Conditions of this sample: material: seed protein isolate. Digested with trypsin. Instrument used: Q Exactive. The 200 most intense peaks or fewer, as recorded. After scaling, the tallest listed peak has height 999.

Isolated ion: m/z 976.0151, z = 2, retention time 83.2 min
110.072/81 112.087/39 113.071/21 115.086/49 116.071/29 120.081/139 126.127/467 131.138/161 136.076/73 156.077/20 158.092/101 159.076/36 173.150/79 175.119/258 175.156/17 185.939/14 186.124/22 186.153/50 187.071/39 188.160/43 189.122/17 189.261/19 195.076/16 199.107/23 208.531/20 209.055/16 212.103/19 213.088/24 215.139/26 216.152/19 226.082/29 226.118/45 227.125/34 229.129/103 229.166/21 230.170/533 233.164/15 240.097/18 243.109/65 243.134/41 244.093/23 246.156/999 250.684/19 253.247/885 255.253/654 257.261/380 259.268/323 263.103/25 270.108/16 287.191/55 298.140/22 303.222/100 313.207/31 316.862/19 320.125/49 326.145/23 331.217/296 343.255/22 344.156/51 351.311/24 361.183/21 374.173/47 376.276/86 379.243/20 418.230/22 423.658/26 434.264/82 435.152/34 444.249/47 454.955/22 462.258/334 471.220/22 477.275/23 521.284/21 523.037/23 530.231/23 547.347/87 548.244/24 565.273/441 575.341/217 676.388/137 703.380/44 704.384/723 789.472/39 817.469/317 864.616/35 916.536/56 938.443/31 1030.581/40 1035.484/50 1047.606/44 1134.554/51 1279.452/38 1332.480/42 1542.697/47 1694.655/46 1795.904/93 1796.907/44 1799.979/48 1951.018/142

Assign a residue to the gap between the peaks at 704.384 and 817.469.
Gap 113.085: leucine or isoleucine (L/I), residue mass 113.084.

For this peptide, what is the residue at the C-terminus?
R = arginine.

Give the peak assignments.
175.12 = y1 +R; 246.16 = y2 +A; 361.18 = y3 +D; 565.27 = y5 +GF; 1035.48 = y9; 1134.55 = y10 +V; 331.22 = b1 +[+229.1629]-T; 462.26 = b2 +M; 575.34 = b3 +L; 704.38 = b4 +E; 817.47 = b5 +I; 916.54 = b6 +V; 1030.58 = b7 +N; 158.09 = y1-NH3; 229.13 = y2-NH3; 344.16 = y3-NH3; 548.24 = y5-NH3; 444.25 = b2-H2O; 303.22 = a1; 434.26 = a2; 547.35 = a3; 676.39 = a4; 789.47 = a5; 1951.02 = precursor; 159.08 = int DA-CO; 187.07 = int DA; 215.14 = int LE-CO; 243.11 = int NQ; 243.13 = int LE; 263.10 = int FD; 320.13 = int DGF; 374.17 = int MLE; 435.15 = int DGFD; 471.22 = int NQLD; 112.09 = R-NH3 immonium; 120.08 = F immonium; 230.17 = intact tag; 126.13 = tag reporter; 131.14 = tag reporter

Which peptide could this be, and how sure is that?
[+229.1629]-TMLEIVNQLDGFDAR (secure)

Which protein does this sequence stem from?
26S proteasome regulatory subunit 7 (KIW84_045619, A0A9D4XKM9, Pisum sativum), residues 291 to 305; number of other genes with the same peptide: 1.

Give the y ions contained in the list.
y1, y2, y3, y5, y9 and y10.

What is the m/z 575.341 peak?
Assignment for m/z 575.341: b3, i.e. the first 3 residues (TML), charge 1+.